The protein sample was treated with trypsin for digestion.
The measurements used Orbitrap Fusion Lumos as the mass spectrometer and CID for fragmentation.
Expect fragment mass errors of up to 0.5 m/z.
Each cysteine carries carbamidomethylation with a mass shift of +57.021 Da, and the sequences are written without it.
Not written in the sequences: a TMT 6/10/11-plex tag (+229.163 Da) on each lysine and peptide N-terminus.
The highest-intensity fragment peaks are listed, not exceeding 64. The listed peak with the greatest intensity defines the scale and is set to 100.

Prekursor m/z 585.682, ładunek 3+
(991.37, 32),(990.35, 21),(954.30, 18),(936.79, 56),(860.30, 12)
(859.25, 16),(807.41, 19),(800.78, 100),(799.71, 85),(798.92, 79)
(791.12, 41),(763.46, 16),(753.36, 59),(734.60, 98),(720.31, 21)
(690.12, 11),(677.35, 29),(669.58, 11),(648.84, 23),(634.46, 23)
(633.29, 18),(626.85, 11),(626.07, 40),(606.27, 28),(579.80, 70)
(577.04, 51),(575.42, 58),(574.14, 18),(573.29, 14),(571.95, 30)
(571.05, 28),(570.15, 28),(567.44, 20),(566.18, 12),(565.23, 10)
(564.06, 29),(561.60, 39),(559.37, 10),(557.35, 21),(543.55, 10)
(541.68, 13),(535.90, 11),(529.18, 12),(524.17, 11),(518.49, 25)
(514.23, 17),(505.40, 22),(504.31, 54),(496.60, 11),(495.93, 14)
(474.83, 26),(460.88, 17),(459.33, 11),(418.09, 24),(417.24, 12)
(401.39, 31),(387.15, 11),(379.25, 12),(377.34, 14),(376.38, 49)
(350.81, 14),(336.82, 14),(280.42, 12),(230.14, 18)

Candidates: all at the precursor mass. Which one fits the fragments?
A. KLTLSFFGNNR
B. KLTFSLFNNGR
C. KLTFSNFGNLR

The answer is C, KLTFSNFGNLR. Compare the matched b and y ions: 8 for A, 10 for B and 15 for C.

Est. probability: 0.99
Fragment annotation: b2 2+ 350.81; b3 2+ 401.39; y4 459.33; b4 2+ 474.83; b5 2+ 518.49; a1 559.37; b6 2+ 575.42; parent-H2O 3+ 579.80; y5 606.27; b7 2+ 648.84; b8 2+ 677.35; y6 720.31; b9 2+ 734.60; b10 2+ 791.12; y7 807.41; y8 954.30